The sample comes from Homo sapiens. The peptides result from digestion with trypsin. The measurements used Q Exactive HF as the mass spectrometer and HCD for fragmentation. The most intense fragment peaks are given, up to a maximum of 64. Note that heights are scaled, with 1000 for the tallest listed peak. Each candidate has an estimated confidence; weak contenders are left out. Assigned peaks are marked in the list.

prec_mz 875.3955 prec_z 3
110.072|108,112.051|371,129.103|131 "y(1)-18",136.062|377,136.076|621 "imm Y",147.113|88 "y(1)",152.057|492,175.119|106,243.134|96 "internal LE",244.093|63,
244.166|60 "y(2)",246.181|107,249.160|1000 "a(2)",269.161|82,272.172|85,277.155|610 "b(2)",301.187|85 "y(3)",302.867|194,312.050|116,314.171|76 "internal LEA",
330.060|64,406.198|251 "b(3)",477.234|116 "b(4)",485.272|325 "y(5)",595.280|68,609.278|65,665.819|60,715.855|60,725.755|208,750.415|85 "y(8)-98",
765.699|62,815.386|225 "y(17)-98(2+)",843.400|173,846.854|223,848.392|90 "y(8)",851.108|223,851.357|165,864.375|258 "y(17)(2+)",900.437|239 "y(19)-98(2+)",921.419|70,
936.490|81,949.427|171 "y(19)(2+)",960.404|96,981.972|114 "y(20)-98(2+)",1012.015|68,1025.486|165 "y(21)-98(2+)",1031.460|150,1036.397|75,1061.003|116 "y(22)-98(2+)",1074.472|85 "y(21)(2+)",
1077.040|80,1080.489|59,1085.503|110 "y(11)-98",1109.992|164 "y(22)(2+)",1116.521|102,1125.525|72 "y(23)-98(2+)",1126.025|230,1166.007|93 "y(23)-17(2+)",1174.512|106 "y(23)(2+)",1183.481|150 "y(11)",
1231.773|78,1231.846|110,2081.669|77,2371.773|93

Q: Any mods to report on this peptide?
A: Yes. Mods: phosphorylation on S17 and phosphorylation on S20.

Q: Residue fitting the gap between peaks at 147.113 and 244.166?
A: The gap amounts to 97.053; the matching residue is proline (P) at residue mass 97.053.

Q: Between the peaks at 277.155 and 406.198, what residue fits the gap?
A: The spacing comes out at 129.043. That corresponds to glutamate (E), residue mass 129.043.

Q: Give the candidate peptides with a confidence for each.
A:
#1 YLEASYGLGQGSSKPAS(+79.97)PVS(+79.97)PSGPK (prob. 99%)

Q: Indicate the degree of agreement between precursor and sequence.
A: Error +1.5 ppm vs. calculated m/z 875.3942.

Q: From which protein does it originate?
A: SH2 domain-containing protein 3C (SH2D3C, Q8N5H7), residues 327 to 351.

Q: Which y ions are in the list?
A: y1, y2, y3, y5, y8, y11, y17, y19, y21, y22 and y23.